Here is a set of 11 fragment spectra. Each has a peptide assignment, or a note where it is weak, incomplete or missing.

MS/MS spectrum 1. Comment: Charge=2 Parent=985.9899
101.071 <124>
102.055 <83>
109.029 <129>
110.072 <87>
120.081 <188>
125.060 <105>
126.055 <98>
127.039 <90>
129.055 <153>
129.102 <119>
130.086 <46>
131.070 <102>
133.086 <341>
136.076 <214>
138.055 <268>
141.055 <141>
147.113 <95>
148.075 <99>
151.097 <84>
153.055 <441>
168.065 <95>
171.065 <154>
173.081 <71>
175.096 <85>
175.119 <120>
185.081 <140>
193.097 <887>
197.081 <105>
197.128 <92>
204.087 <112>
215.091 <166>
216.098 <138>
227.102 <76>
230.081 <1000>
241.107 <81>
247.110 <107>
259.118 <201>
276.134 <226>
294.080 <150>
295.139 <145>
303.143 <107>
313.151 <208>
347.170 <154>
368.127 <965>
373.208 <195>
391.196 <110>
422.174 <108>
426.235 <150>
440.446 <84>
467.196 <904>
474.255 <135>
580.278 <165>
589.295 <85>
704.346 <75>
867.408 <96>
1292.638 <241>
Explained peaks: 147.113 = y1 +K | 373.208 = y3 +PE | 474.255 = y4 +T | 704.346 = y6 +TE | 867.408 = y7 +Y | 1292.638 = y11 | 368.127 = b2 +[Carbamidomethyl]-YM[Oxidation] | 467.196 = b3 +V | 580.278 = b4 +L | 129.102 = y1-H2O | 130.086 = y1-NH3 | 589.295 = y10-H2O++ | 193.097 = a1 | 295.139 = PSQ-H2O internal | 313.151 = PSQ internal | 426.235 = PSQL internal | 101.071 = immonium Q | 102.055 = immonium E | 136.076 = immonium Y
Putative peptide: [Carbamidomethyl]-YM[Oxidation]VLVPSQLYTETPEK (good)
PTMs: carbamidomethylation on the N-terminus and oxidation on M2 | Molecular formula: C89H139N19O29S

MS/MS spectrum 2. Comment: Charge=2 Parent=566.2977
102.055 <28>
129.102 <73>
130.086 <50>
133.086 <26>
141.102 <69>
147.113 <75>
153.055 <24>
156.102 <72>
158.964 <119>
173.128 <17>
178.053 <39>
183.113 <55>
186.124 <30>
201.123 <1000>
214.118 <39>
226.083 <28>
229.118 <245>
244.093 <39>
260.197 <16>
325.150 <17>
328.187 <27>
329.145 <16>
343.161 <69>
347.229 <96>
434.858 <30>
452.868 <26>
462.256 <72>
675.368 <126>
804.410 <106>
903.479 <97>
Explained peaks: 147.113 = y1 +K | 260.197 = y2 +L | 347.229 = y3 +S | 462.256 = y4 +D | 675.368 = y6 +NV | 804.410 = y7 +E | 903.479 = y8 +V | 229.118 = b2 +DI | 328.187 = b3 +V | 129.102 = y1-H2O | 130.086 = y1-NH3 | 201.123 = a2 | 186.124 = NV-CO internal | 214.118 = NV internal | 226.083 = EN-H2O internal | 244.093 = EN internal | 325.150 = VEN-H2O internal | 329.145 = NVD internal | 343.161 = VEN internal | 102.055 = immonium E
Putative peptide: DIVENVDSLK (firm)
PTMs: none | Molecular formula: C48H82N12O19

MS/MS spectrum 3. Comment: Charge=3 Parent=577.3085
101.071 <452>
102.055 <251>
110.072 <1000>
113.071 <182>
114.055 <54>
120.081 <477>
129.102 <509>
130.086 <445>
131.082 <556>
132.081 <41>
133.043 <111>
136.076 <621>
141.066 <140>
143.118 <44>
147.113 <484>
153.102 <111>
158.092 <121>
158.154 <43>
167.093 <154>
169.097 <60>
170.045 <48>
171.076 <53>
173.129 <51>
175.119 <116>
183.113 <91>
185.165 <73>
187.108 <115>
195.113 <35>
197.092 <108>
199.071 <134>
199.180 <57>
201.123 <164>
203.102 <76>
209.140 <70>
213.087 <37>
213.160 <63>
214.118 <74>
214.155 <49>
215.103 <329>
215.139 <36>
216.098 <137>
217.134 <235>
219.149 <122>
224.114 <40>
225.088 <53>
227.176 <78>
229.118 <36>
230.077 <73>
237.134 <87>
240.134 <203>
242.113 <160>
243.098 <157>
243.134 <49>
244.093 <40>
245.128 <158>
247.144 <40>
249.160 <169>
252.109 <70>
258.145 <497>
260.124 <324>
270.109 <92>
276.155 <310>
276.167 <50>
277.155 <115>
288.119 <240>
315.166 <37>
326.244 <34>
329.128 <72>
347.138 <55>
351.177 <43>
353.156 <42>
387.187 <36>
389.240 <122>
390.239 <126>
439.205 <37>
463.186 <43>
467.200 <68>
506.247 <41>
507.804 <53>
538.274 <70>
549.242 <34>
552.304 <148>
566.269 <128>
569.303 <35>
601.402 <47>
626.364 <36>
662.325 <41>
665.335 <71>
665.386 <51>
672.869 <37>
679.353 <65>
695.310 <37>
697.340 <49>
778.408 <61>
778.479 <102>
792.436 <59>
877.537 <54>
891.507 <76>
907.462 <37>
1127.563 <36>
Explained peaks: 147.113 = y1 +K | 276.155 = y2 +E | 389.240 = y3 +I | 552.304 = y4 +Y | 665.386 = y5 +I | 778.479 = y6 +L | 877.537 = y7 +V | 507.804 = y8++ +H | 288.119 = b2 +[Carbamidomethyl]-TE | 387.187 = b3 +V | 129.102 = y1-H2O | 130.086 = y1-NH3 | 258.145 = y2-H2O | 270.109 = b2-H2O | 131.082 = a1 | 260.124 = a2 | 315.166 = VNT internal | 326.244 = VLI internal | 351.177 = NHV internal | 353.156 = TNH internal | 390.239 = LIY internal | 467.200 = NTNH internal | 102.055 = immonium E | 110.072 = immonium H | 136.076 = immonium Y
Putative peptide: [Carbamidomethyl]-TEVNTNHVLIYIEK (fair)

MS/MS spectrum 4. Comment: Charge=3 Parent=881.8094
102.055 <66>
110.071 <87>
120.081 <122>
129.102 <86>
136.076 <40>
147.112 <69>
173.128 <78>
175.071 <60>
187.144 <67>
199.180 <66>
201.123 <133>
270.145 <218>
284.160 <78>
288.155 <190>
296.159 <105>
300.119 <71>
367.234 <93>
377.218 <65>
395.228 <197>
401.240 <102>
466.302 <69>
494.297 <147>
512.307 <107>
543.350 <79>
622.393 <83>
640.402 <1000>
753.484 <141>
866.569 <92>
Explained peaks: 147.112 = y1 +K | 173.128 = y3++ +VV | 543.350 = y5 +PT | 640.402 = y6 +P | 753.484 = y7 +L | 866.569 = y8 +L | 175.071 = b2 +SS | 288.155 = b3 +L | 401.240 = b4 +L | 129.102 = y1-H2O | 622.393 = y6-H2O | 270.145 = b3-H2O | 201.123 = SL internal | 296.159 = PPT internal | 395.228 = PPTV internal | 494.297 = PPTVV internal | 102.055 = immonium E
Putative peptide: SSLLC[Carbamidomethyl]ASDAELSETLSLLLPPTVVK (good)
PTMs: carbamidomethylation on C5 | Molecular formula: C116H199N27O40S

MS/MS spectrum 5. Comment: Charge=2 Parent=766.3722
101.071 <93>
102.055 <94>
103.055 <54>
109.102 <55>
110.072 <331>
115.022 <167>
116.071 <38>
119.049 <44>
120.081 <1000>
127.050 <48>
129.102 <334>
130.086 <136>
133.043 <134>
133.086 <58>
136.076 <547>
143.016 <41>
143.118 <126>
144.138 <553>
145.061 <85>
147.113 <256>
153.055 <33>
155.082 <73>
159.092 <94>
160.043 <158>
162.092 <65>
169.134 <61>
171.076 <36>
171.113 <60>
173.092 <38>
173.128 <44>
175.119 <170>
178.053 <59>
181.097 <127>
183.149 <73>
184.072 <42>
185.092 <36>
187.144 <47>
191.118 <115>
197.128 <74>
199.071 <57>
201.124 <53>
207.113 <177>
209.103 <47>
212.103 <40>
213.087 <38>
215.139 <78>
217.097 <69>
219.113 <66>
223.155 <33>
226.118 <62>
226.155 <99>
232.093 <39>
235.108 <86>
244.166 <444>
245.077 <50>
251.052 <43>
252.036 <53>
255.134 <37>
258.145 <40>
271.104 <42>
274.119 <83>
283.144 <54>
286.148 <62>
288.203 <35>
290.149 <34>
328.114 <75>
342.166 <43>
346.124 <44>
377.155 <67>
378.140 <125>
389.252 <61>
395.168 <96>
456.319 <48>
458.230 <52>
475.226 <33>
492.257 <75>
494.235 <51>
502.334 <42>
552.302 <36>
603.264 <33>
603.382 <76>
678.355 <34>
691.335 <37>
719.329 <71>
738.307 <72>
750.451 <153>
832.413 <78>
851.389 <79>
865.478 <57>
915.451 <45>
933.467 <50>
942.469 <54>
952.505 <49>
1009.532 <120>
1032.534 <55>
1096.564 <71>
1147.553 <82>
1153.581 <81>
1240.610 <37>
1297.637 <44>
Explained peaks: 175.119 = y1 +R | 288.203 = y2 +I | 389.252 = y3 +T | 502.334 = y4 +L | 603.382 = y5 +T | 750.451 = y6 +F | 865.478 = y7 +D | 952.505 = y8 +S | 1009.532 = y9 +G | 1096.564 = y10 +S | 1153.581 = y11 +G | 1240.610 = y12 +S | 1297.637 = y13 +G | 235.108 = b2 +FS | 217.097 = b2-H2O | 274.119 = b3-H2O | 207.113 = a2 | 232.093 = SGS internal | 120.081 = immonium F
Putative peptide: FSGSGSGSDFTLTIR (fair)

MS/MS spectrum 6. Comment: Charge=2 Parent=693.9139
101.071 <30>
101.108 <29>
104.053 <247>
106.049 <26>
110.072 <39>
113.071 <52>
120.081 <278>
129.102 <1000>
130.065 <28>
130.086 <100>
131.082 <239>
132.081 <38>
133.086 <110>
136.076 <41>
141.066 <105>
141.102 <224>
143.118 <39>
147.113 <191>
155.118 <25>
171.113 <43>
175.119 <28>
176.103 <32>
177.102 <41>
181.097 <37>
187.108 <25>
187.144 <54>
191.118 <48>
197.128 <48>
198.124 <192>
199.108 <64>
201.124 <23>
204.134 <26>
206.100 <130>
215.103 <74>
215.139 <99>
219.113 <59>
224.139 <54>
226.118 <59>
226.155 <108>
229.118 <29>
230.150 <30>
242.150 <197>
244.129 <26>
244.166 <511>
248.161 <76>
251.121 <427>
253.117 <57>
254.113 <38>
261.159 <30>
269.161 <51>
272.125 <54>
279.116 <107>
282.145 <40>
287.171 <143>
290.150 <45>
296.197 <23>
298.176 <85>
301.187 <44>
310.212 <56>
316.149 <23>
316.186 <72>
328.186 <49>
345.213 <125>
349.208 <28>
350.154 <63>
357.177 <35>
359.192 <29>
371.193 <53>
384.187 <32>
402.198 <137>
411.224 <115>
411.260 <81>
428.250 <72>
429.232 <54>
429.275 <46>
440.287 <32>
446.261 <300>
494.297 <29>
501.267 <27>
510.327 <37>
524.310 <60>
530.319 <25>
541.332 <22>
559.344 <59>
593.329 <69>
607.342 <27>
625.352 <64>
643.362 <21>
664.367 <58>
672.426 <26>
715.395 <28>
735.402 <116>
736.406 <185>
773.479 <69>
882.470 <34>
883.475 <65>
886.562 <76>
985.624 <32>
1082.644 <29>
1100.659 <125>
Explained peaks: 147.113 = y1 +K | 244.166 = y2 +P | 345.213 = y3 +T | 559.344 = y5 +TL | 672.426 = y6 +I | 773.479 = y7 +T | 886.562 = y8 +L | 985.624 = y9 +V | 1100.659 = y10 +D | 287.171 = b2 +[Carbamidomethyl]-TK | 402.198 = b3 +D | 501.267 = b4 +V | 715.395 = b6 +LT | 129.102 = y1-H2O | 130.086 = y1-NH3 | 226.155 = y2-H2O | 328.186 = y3-NH3 | 440.287 = y4-H2O | 541.332 = y5-H2O | 1082.644 = y10-H2O | 269.161 = b2-H2O | 384.187 = b3-H2O | 131.082 = a1 | 298.176 = TIT-H2O internal | 316.186 = TIT internal | 429.232 = DVLT internal | 101.108 = immonium K
Putative peptide: [Carbamidomethyl]-TKDVLTITLTPK (fair)

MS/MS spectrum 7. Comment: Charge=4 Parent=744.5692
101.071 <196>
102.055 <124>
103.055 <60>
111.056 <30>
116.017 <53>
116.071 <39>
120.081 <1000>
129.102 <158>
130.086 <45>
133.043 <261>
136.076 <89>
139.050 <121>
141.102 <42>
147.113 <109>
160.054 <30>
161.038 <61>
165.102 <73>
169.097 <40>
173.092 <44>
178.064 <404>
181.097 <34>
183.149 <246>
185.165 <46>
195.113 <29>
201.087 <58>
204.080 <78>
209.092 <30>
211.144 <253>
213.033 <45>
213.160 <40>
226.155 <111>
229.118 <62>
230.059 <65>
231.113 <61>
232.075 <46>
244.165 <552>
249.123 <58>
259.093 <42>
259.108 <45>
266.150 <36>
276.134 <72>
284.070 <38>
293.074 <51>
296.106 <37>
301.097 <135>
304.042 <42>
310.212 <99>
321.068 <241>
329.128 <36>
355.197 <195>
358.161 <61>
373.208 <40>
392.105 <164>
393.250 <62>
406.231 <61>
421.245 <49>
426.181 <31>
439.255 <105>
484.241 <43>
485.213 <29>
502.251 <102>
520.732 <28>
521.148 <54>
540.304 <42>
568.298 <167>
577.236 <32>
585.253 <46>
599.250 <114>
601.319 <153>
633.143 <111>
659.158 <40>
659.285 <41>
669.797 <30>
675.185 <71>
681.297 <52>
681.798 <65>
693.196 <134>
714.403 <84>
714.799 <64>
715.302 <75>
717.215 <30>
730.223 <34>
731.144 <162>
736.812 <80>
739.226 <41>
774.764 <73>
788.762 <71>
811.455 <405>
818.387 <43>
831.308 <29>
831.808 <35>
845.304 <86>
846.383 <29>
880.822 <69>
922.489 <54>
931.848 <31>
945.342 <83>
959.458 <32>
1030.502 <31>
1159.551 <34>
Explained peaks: 147.113 = y1 +K | 244.165 = y2 +P | 373.208 = y3 +E | 502.251 = y4 +E | 601.319 = y5 +V | 714.403 = y6 +L | 811.455 = y7 +P | 406.231 = y7++ | 321.068 = b2 +C[Carbamidomethyl]C[Carbamidomethyl] | 392.105 = b3 +A | 521.148 = b4 +E | 693.196 = b6 +GD | 129.102 = y1-H2O | 130.086 = y1-NH3 | 226.155 = y2-H2O | 355.197 = y3-H2O | 484.241 = y4-H2O | 922.489 = y8-NH3 | 675.185 = b6-H2O | 133.043 = a1 | 293.074 = a2 | 141.102 = PA-CO internal | 169.097 = PA internal | 173.092 = AE-CO internal | 183.149 = PL-CO internal | 185.165 = VL-CO internal | 195.113 = PP internal | 201.087 = AE internal | 204.080 = C[Carbamidomethyl]A-CO internal | 211.144 = PL internal | 213.160 = VL internal | 229.118 = VE internal | 232.075 = C[Carbamidomethyl]A internal | 259.093 = EE internal | 266.150 = PPA internal | 276.134 = FQ internal | 310.212 = PLV internal | 329.128 = PAC[Carbamidomethyl] internal | 358.161 = VEE internal | 426.181 = PPAC[Carbamidomethyl] internal | 439.255 = PLVE internal | 568.298 = PLVEE internal | 101.071 = immonium Q | 102.055 = immonium E | 120.081 = immonium F | 136.076 = immonium Y
Putative peptide: C[Carbamidomethyl]C[Carbamidomethyl]AEGDPPAC[Carbamidomethyl]YGTVLAEFQPLVEEPK + a calcium ion in place of two protons (+37.947 Da) (site open) (tentative)

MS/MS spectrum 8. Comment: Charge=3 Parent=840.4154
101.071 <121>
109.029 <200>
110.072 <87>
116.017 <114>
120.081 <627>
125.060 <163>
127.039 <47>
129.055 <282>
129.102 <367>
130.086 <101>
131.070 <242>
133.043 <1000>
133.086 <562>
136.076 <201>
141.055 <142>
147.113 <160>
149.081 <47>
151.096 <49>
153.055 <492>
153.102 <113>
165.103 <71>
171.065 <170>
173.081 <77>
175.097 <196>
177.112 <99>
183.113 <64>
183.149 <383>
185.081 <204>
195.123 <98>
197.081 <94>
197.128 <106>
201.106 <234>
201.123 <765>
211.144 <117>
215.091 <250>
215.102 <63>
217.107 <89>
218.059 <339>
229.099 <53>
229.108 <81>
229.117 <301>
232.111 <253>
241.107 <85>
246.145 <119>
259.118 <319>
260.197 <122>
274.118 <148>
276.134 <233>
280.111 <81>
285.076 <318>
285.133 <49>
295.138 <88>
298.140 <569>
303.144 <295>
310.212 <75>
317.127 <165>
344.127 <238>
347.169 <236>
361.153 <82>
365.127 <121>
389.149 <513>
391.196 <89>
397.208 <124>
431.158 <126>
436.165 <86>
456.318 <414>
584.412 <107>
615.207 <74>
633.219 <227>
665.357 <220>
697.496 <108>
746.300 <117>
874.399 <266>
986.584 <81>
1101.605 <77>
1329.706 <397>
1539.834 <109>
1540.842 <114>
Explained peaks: 147.113 = y1 +K | 260.197 = y2 +L | 456.318 = y4 +PV | 584.412 = y5 +K | 697.496 = y6 +L | 986.584 = y9 +SSD | 1101.605 = y10 +D | 1329.706 = y12 +PM | 665.357 = y12++ | 1539.834 = y14 +PI | 229.117 = b2 +DL | 389.149 = b3 +C[Carbamidomethyl] | 129.102 = y1-H2O | 130.086 = y1-NH3 | 201.123 = a2 | 361.153 = a3 | 310.212 = PVL internal | 317.127 = C[Carbamidomethyl]VG internal | 344.127 = PMD internal | 365.127 = GC[Carbamidomethyl]F internal | 431.158 = PMDS internal | 436.165 = C[Carbamidomethyl]FQ internal | 633.219 = PMDSSD internal | 101.071 = immonium Q | 120.081 = immonium F | 133.043 = immonium C(cam) | 1540.842 = y14 isotope
Putative peptide: DLC[Carbamidomethyl]VGC[Carbamidomethyl]FQPIPMDSSDLKPVLK (firm)
PTMs: carbamidomethylation on C3 and carbamidomethylation on C6 | Molecular formula: C110H179N27O34S3

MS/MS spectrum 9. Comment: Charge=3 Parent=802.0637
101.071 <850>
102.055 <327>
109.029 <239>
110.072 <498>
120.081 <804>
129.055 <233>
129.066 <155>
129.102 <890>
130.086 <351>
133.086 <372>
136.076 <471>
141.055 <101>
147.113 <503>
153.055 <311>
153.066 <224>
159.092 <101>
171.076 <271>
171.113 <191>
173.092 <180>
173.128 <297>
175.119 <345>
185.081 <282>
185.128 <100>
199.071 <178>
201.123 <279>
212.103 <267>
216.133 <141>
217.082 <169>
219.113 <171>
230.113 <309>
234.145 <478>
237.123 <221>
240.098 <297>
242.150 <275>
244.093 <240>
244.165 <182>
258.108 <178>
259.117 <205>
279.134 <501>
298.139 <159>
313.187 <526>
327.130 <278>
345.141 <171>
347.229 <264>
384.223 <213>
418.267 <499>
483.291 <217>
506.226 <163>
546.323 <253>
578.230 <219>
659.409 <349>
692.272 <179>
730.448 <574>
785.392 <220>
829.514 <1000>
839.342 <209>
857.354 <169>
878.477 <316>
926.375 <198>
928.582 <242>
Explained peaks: 147.113 = y1 +K | 234.145 = y2 +S | 347.229 = y3 +L | 418.267 = y4 +A | 546.323 = y5 +Q | 659.409 = y6 +L | 730.448 = y7 +A | 829.514 = y8 +V | 928.582 = y9 +V | 258.108 = b2 +Q[Deamidated]Q | 857.354 = b8 | 129.102 = y1-H2O | 130.086 = y1-NH3 | 216.133 = y2-H2O | 201.123 = y4-NH3++ | 240.098 = b2-H2O | 578.230 = b5-H2O | 692.272 = b7-H2O | 839.342 = b8-H2O | 926.375 = b9-H2O | 102.055 = a1 | 230.113 = a2 | 171.113 = VA internal | 185.128 = AL internal | 199.071 = DT-H2O internal | 217.082 = DT internal | 242.150 = LQ internal | 244.093 = QD internal | 313.187 = ALQ internal | 327.130 = TQD-H2O internal | 345.141 = TQD internal | 384.223 = ALQA internal | 101.071 = immonium Q | 110.072 = immonium H | 120.081 = immonium F
Putative peptide: Q[Deamidated]QNSHGGFSSTQDTVVALQALSK (fair); or QQ[Deamidated]NSHGGFSSTQDTVVALQALSK (speculative)
The doubt is over which residue is modified.

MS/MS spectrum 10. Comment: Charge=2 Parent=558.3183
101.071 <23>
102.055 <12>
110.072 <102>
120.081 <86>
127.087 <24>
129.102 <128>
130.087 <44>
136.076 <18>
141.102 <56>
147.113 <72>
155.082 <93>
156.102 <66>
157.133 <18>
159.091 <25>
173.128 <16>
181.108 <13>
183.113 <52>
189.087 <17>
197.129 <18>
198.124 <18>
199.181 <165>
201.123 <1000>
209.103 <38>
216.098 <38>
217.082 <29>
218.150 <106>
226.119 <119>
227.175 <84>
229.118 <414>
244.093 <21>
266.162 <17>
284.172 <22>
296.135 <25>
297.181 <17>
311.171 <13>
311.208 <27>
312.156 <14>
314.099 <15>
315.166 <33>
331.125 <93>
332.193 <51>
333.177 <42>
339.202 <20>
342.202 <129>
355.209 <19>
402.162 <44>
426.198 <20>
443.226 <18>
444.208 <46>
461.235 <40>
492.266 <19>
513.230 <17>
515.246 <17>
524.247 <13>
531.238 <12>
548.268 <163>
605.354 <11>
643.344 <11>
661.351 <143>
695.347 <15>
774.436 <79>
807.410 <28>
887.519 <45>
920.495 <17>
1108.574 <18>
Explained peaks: 147.113 = y1 +K | 218.150 = y2 +A | 333.177 = y3 +N[Deamidated] | 461.235 = y4 +Q | 548.268 = y5 +S | 661.351 = y6 +I | 774.436 = y7 +L | 887.519 = y8 +L | 229.118 = b2 +DI | 342.202 = b3 +L | 129.102 = y1-H2O | 130.087 = y1-NH3 | 315.166 = y3-H2O | 443.226 = y4-H2O | 444.208 = y4-NH3 | 531.238 = y5-NH3 | 643.344 = y6-H2O | 201.123 = a2 | 199.181 = IL-CO internal | 216.098 = SQ internal | 227.175 = IL internal | 244.093 = QN[Deamidated] internal | 331.125 = SQN[Deamidated] internal | 402.162 = SQN[Deamidated]A internal | 101.071 = immonium Q
Putative peptide: DILLISQN[Deamidated]AK (tentative); or DILLISQ[Deamidated]NAK (tentative)
The doubt is over which residue is modified.

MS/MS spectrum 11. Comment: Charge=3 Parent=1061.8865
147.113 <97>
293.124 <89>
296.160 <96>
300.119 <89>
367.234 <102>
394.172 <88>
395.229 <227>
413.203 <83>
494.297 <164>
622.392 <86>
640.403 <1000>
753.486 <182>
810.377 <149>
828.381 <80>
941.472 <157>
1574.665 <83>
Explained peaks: 147.113 = y1 +K | 640.403 = y6 | 753.486 = y7 +L | 293.124 = b2 +[Delta:H(2)C(2)]-EH | 394.172 = b3 +T | 828.381 = b7 | 941.472 = b8 +L | 1574.665 = b14 | 622.392 = y6-H2O | 810.377 = b7-H2O | 296.160 = PPT internal | 395.229 = PPTV internal | 494.297 = PPTVV internal
Putative peptide: [Delta:H(2)C(2)]-EHTFSSLLC[Carbamidomethyl]ASDAELSETLSLLLPPTVVK (tentative)

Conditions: Taxonomy: Rattus norvegicus. Enzyme: trypsin.